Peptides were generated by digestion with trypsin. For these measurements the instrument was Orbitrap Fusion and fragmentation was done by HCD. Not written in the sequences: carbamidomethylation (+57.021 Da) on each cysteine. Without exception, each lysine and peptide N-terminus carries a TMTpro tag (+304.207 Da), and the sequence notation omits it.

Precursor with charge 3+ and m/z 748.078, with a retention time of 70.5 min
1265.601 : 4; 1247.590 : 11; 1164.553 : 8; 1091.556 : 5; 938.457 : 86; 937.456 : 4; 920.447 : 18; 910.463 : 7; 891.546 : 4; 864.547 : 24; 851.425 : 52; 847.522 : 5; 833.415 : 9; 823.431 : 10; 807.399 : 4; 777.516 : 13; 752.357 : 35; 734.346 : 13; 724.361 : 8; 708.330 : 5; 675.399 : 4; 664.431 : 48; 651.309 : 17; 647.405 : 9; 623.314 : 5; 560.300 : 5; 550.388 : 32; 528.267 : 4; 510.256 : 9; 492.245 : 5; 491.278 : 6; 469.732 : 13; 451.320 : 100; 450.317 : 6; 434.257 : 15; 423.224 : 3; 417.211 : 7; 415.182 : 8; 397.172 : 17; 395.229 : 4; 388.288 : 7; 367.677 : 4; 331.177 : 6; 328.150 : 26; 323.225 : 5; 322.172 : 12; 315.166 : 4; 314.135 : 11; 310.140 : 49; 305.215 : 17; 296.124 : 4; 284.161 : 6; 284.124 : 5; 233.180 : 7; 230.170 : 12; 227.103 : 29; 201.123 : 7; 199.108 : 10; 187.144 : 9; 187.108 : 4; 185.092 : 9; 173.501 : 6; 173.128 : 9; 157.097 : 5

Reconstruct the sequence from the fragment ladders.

The 3+ precursor at m/z 748.078 corresponds to a neutral mass of 2241.212 Da.

y ions read from the C-terminal end; the starting point is water plus a proton (19.018):
y1 451.320: +432.302 = K(+304.21)
y2 550.388: +99.068 = V
y3 664.431: +114.043 = N
y4 777.516: +113.085 = L/I
y5 864.547: +87.031 = S
Gap from the last y ion to MH+: 1377.67 = an open gap

From a start of one proton (1.007), the b ions read from the N-terminal end:
b1 434.257: +433.250 = E with the terminal +304.21
b2 491.278: +57.021 = G
b3 651.309: +160.031 = C(+57.02)
b4 752.357: +101.048 = T
b5 851.425: +99.068 = V
b6 938.457: +87.032 = S
b8 1164.553: +226.096 = a gap, perhaps E + P
b9 1265.601: +101.048 = T

The complement of y 864.547 lies 113.08 from b 1265.601: L/I

Result: EGCTVS[226.096]TLSLNVK, incomplete where a mass is shown. L stands for leucine or isoleucine, which have the same mass.

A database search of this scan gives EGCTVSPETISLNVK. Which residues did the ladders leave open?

226.096 Da is PE, whose residues add up to 226.095.
Peptide mass: 2241.217 Da (calculated).

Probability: 99%
Matched peaks:
int. SP-CO 157.10
int. TV-CO 173.13
int. SP 185.09
int. VS 187.11
int. PE-CO 199.11
int. TV 201.12
int. PE 227.10
int. VSP 284.16
int. SPE-H2O 296.12
whole tag 305.22
int. PET-H2O 310.14
int. SPE 314.14
int. SLN 315.17
int. PET 328.15
int. SPET 415.18
b1 434.26
y1 451.32
b2 491.28
int. PETIS 528.27
y2 550.39
a3 623.31
y3-NH3 647.41
b3 651.31
y3 664.43
a4 724.36
b4-H2O 734.35
b4 752.36
y4 777.52
a5 823.43
b5-H2O 833.42
y5-NH3 847.52
b5 851.43
y5 864.55
a6 910.46
b6-H2O 920.45
b6 938.46
b8 1164.55
b9-H2O 1247.59
b9 1265.60